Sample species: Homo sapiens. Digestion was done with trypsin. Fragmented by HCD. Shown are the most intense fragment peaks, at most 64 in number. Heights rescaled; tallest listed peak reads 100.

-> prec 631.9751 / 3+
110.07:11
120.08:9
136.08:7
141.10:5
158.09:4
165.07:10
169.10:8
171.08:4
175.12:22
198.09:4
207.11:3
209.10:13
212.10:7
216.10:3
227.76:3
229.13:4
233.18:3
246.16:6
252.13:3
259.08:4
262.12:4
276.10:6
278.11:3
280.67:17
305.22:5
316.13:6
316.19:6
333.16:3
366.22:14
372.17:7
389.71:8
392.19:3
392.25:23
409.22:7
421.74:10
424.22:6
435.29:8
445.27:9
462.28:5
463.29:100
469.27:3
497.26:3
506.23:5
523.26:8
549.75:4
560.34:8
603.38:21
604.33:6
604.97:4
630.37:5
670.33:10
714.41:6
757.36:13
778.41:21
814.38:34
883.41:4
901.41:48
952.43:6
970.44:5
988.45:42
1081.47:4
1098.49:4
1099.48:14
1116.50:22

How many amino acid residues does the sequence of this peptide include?
15 residues long.

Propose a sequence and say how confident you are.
{"(tmtpro)-SAPAM(ox)QSSGSFNYAR": "confident"}

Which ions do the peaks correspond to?
mz,ion
175.12,y1
246.16,y2
409.22,y3
523.26,y4
670.33,y5
757.36,y6
814.38,y7
901.41,y8
988.45,y9
1116.50,y10
392.25,b1
463.29,b2
560.34,b3
778.41,b5
158.09,y1-NH3
229.13,y2-NH3
392.19,y3-NH3
506.23,y4-NH3
883.41,y8-H2O
970.44,y9-H2O
1098.49,y10-H2O
1099.48,y10-NH3
549.75,y10-H2O++
445.27,b2-H2O
714.41,b5-CH4SO
435.29,a2
141.10,AP-CO internal
169.10,AP internal
198.09,QS-H2O internal
216.10,QS internal
262.12,FN internal
276.10,M(ox)Q internal
278.11,NY internal
316.13,PAM(ox) internal
120.08,imm F
136.08,imm Y
305.22,tag ion

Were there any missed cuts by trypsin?
It has none.

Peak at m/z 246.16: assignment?
Identity of m/z 246.16: y2 - the last 2 residues (AR), charge 1+.

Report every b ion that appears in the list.
b1, b2, b3 and b5.

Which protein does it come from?
Palladin (PALLD, Q8WX93), residues 719 to 733.